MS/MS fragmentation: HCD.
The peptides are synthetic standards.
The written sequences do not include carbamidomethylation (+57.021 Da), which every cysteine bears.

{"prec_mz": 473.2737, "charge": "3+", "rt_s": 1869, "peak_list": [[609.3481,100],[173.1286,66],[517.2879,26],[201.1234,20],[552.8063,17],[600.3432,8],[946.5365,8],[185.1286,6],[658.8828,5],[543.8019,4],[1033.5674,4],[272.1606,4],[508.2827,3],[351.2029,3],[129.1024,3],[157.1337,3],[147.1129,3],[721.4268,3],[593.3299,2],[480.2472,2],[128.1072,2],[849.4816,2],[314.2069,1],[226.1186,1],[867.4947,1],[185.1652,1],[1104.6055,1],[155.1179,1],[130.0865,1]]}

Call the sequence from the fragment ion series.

The 3+ precursor ion, m/z 473.2737, has neutral mass 1416.799 Da.

From a start of water plus a proton (19.018), the y ions read from the C-terminal end:
y1 147.1129: +128.0951 = K
y3 351.2029: +204.0900 = perhaps F + G (order unknown)
y4 480.2472: +129.0443 = E
y5 593.3299: +113.0827 = L/I
y6 721.4268: +128.0969 = K
y7 849.4816: +128.0548 = Q
y8 946.5365: +97.0549 = P
y9 1033.5674: +87.0309 = S
y10 1104.6055: +71.0381 = A
Last y -> MH+ (whole peptide): 313.20 = a gap of unknown composition

b-ion ladder, read starting at the N-terminus, from a single proton (1.007):
b2 201.1234: +200.1161 = perhaps L/I + S, or T + V (order unknown)
b3 314.2069: +113.0835 = L/I

These steps get as far as <gap 200.1161>LASPQKLE<gap 204.0900>K, leaving the gaps open. I and L are not distinguished.

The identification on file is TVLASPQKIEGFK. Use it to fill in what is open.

200.1161: TV, 200.116 by calculation
204.0900: GF, 204.090 by calculation
Total: 1416.798 Da calculated, 1416.799 Da from the precursor.

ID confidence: almost certain, 99%
Annotated peaks:
* 129.1024 = y1-H2O
* 130.0865 = y1-NH3
* 147.1129 = y1
* 157.1337 = internal LA-CO
* 173.1286 = a2
* 185.1286 = internal LA
* 201.1234 = b2
* 226.1186 = internal PQ
* 272.1606 = internal LAS
* 314.2069 = b3
* 351.2029 = y3
* 480.2472 = y4
* 508.2827 = y9-H2O²⁺
* 517.2879 = y9²⁺
* 543.8019 = y10-H2O²⁺
* 552.8063 = y10²⁺
* 593.3299 = y5
* 600.3432 = y11-H2O²⁺
* 609.3481 = y11²⁺
* 658.8828 = y12²⁺
* 721.4268 = y6
* 849.4816 = y7
* 946.5365 = y8
* 1033.5674 = y9
* 1104.6055 = y10